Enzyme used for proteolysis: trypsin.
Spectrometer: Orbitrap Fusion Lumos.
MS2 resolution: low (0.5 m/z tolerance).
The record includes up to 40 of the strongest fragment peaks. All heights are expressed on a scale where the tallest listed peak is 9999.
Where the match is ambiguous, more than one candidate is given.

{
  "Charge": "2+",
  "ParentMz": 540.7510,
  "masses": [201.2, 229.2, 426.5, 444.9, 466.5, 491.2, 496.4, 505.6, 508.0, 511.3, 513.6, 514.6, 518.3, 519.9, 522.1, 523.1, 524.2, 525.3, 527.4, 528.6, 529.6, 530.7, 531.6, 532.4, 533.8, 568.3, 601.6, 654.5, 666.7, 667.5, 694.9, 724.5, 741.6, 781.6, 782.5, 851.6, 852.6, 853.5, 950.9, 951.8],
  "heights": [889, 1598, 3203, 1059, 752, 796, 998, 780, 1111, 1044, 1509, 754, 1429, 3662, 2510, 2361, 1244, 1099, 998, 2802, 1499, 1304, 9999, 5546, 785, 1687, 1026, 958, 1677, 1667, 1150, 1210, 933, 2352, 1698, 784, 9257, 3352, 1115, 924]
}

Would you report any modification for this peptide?
Modifications to report: none.

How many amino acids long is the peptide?
The peptide has 10 residues.

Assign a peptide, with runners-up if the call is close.
VEAGGVDYDR, confident, 99%

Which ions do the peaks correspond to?
531.6 → parent-H2O++
852.6 → y8+
853.5 → y8+ M+1
781.6 → y7+
568.3 → y4+
229.2 → b2+
513.6 → b6+
724.5 → y6+
201.2 → a2+
491.2 → y9++